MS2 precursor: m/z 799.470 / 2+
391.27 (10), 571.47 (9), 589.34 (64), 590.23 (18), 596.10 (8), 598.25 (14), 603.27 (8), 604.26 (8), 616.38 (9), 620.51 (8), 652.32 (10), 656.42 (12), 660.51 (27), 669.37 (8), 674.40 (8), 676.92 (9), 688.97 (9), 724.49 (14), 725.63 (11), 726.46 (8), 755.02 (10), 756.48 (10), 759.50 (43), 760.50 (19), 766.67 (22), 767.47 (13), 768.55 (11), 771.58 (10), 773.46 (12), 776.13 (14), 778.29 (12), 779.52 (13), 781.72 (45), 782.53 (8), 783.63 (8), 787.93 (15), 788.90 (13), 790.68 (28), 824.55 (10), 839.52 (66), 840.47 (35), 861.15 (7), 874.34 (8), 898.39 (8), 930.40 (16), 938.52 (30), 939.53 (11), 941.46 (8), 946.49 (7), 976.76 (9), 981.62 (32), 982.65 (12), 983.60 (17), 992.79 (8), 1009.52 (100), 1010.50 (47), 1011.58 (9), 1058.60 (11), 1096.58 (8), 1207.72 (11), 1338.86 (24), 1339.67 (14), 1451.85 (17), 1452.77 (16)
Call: IRGGGVLADVAPTMLK
Probability: 99%
Mods: none
Elemental formula: C70H124N20O20S
Backbone bonds with an ion: 8 of 15
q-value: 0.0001
Precursor neutral mass: 1596.925 Da
Residues the ladder does not order: I1-V6, L7-A8, P12-T13
Assigned peaks: [(1009.52, "b11"), (839.52, "b9"), (589.34, "y5"), (1010.50, "b11+i"), (759.50, "y7"), (840.47, "b9+i"), (981.62, "a11"), (938.52, "b10"), (790.68, "precursor-H2O²⁺"), (660.51, "y6"), (1338.86, "b14"), (760.50, "y7+i"), (590.23, "y5+i"), (1451.85, "b15"), (1452.77, "b15+i"), (724.49, "b8"), (1339.67, "b14+i"), (939.53, "b10+i"), (1207.72, "b13"), (1058.60, "y10"), (391.27, "y3"), (874.34, "y8")]

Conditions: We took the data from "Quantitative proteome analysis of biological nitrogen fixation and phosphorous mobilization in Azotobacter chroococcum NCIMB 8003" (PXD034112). Label-free quantitative proteomics of the free-living diazotroph Azotobacter chroococcum grown under nitrogen-fixing (diazotrophic) and/or phosphorus-mobilizing conditions. Cells were sampled at matched growth and consumption rates to compare proteome changes between conditions. The dataset was later reanalysed to test how statistical methods affect functional enrichment. Experimental condition: organism: Azotobacter chroococcum; strain: NCIMB 8003; material: cells. For digestion, trypsin was used. The spectra come from Orbitrap Fusion, and fragmentation was by CID. Low-resolution MS/MS; allow 0.5 m/z on fragment masses.